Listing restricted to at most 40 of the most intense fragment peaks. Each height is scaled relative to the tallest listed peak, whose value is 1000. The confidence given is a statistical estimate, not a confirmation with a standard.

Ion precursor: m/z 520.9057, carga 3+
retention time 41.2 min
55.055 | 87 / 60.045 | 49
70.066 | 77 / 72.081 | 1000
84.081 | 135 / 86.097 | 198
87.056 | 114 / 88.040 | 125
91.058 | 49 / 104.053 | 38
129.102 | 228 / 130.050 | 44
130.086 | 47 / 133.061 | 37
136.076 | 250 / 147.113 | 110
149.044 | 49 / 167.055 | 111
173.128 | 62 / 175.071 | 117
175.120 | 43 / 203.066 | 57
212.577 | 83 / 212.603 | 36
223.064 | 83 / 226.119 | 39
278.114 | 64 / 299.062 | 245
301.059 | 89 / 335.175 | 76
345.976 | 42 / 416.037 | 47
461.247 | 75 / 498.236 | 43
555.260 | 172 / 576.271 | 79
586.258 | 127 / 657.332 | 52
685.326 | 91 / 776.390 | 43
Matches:
1. DSDKPSYNVGYGMK (0.90)
Formula: C67H101N17O24S; Calculated monoisotopic mass: 1559.6926 Da; Matched intensity: 60%; Backbone bonds with an ion: 5 of 13; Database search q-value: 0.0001; Measured neutral mass: 1559.695 Da; Residues whose order the peaks leave open: D1-S2, D3-V9, G12-M13
Peak identities: imm S at 60.045, imm P at 70.066, imm V at 72.081, imm K-NH3 at 84.081, imm N at 87.056, a1 at 88.040, imm M at 104.053, y1-H2O at 129.102, y1-NH3 at 130.086, imm Y at 136.076, y1 at 147.113, a2 at 175.071, b2 at 203.066, internal YN at 278.114, y3 at 335.175, y4 at 498.236, y5 at 555.260

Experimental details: Sample: Fructobacillus tropaeoli. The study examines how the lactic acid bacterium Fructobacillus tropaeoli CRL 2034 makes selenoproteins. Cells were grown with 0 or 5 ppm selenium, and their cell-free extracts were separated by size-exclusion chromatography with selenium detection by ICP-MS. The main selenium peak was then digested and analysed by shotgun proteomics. The sample: strain: CRL 2034; material: cell-free extract; medium: MRSf; time: 24 h growth; extract: size-exclusion chromatography selenium peak fraction, trypsin digest. Proteins were digested with trypsin. Note that the data were acquired on Q Exactive HF with HCD fragmentation.